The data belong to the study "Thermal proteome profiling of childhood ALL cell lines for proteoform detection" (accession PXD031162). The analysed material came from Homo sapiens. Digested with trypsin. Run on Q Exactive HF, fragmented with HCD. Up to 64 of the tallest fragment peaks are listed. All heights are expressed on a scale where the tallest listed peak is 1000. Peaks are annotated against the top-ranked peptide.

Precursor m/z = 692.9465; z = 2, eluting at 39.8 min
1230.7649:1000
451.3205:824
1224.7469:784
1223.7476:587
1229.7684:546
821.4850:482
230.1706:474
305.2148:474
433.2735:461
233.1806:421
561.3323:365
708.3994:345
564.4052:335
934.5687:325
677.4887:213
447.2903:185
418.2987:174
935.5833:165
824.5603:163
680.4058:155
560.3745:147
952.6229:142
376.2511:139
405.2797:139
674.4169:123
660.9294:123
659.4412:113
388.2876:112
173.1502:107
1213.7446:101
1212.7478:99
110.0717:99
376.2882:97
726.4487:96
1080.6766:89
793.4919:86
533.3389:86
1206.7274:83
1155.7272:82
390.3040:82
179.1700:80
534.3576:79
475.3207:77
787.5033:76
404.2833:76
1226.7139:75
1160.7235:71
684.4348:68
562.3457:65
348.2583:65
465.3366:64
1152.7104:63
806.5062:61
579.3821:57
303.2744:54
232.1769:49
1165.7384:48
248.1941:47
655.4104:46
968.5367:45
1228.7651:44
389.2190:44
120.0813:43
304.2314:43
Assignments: 451.3205 -> y1 | 305.2148 -> tag ion | 934.5687 -> b6 | 447.2903 -> b2 | 560.3745 -> b3 | 376.2511 -> b1 | 659.4412 -> b4 | 726.4487 -> y3 | 684.4348 -> p-NH3++ | 562.3457 -> y2-NH3 | 348.2583 -> a1 | 806.5062 -> b5 | 579.3821 -> y2 | 120.0813 -> imm F
Peptide matches:
1. (tmtpro)-AAIVFQK(tmtpro), possible
2. (tmtpro)-AALVFQK(tmtpro), possible
Measured neutral mass: 1383.878 Da